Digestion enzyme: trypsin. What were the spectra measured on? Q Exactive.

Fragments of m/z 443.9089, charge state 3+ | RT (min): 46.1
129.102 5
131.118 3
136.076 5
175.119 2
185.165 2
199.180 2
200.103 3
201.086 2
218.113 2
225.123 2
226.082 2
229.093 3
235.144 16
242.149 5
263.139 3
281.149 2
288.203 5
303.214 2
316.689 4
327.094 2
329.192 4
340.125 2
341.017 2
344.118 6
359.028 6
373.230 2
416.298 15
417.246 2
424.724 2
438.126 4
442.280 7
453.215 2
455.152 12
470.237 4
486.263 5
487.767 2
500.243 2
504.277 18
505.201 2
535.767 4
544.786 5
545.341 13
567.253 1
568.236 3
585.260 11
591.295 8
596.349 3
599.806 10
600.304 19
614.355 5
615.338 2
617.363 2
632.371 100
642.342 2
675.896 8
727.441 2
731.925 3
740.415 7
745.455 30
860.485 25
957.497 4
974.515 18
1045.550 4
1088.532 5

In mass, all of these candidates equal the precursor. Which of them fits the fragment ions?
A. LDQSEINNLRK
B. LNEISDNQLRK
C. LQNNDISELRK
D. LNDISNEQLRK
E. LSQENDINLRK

The answer is LQNNDISELRK, option C. Matched b and y ions stand at 2 for A, 2 for B, 14 for C, 2 for D and 2 for E.

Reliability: 0.99
Fragment assignments: 303.214: y2; 416.298: y3; 545.341: y4; 632.371: y5; 316.689: y5++; 745.455: y6; 373.230: y6++; 860.485: y7; 974.515: y8; 487.767: y8++; 544.786: y9++; 242.149: b2; 470.237: b4; 585.260: b5; 129.102: y1-H2O; 614.355: y5-H2O; 615.338: y5-NH3; 727.441: y6-H2O; 957.497: y8-NH3; 599.806: y10-H2O++; 600.304: y10-NH3++; 225.123: b2-NH3; 453.215: b4-NH3; 567.253: b5-H2O; 568.236: b5-NH3; 229.093: int. NN; 344.118: int. NND; 486.263: int. SELR